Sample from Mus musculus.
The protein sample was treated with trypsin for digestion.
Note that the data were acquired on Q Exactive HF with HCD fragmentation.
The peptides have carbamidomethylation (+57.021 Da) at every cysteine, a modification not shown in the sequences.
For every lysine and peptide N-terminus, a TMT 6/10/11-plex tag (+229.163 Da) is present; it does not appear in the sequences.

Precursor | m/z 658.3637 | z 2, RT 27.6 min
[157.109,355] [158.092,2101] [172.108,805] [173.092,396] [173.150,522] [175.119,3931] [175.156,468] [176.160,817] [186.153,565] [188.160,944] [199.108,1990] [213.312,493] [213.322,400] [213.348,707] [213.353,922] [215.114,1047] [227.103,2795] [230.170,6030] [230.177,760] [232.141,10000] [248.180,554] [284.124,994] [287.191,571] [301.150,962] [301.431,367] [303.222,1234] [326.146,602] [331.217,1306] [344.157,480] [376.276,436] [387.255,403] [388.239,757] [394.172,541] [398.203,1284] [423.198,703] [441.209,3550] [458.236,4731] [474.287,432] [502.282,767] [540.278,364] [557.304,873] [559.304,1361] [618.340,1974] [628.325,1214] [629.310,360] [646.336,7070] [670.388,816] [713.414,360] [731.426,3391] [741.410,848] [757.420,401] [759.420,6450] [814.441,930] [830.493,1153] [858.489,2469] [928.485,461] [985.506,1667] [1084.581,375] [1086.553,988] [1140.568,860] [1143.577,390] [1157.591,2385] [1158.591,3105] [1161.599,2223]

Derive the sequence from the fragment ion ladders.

With a charge of 2+, the precursor at m/z 658.3637 amounts to 1314.713 Da as a neutral molecule.

Series: y; read from: C-terminus; start: water plus a proton (19.018):
y1 175.119: +156.101 = R
y2 232.141: +57.022 = G
y4 458.236: +226.095 = perhaps E + P (order unknown)
y5 557.304: +99.068 = V
y6 670.388: +113.084 = L/I
y7 757.420: +87.032 = S
y8 814.441: +57.021 = G
y9 928.485: +114.044 = N
y10 985.506: +57.021 = G
From the final y ion to the whole peptide (MH+): 330.21 = T with the terminal +229.16

b ions read from the N-terminal end; the starting point is a proton (1.007):
b1 331.217: +330.210 = T with the terminal +229.16
b2 388.239: +57.022 = G
b3 502.282: +114.043 = N
b4 559.304: +57.022 = G
b5 646.336: +87.032 = S
b6 759.420: +113.084 = L/I
b7 858.489: +99.069 = V
b9 1084.581: +226.092 = perhaps E + P (order unknown)
Interval from the last b ion to the full peptide (MH+ less H2O): 213.13 = perhaps G + R, or N + V (order unknown)

Together the steps give TGNGSLV[226.092]GR, with each open stretch written as its mass. L = Leu or Ile.

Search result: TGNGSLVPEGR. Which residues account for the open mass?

226.092: PE, 226.095 by calculation
Total: 1314.709 Da calculated, 1314.713 Da from the precursor.

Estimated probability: 99%
Peak assignments:
* 157.109 = y1-H2O
* 158.092 = y1-NH3
* 175.119 = y1
* 199.108 = int(PE-CO)
* 215.114 = y2-NH3
* 227.103 = int(PE)
* 230.170 = intact tag
* 232.141 = y2
* 284.124 = int(PEG)
* 303.222 = a1
* 331.217 = b1
* 344.157 = y3-NH3
* 388.239 = b2
* 441.209 = y4-NH3
* 458.236 = y4
* 474.287 = a3
* 502.282 = b3
* 540.278 = y5-NH3
* 557.304 = y5
* 559.304 = b4
* 618.340 = a5
* 628.325 = b5-H2O
* 629.310 = b5-NH3
* 646.336 = b5
* 670.388 = y6
* 731.426 = a6
* 741.410 = b6-H2O
* 757.420 = y7
* 759.420 = b6
* 814.441 = y8
* 830.493 = a7
* 858.489 = b7
* 928.485 = y9
* 985.506 = y10
* 1084.581 = b9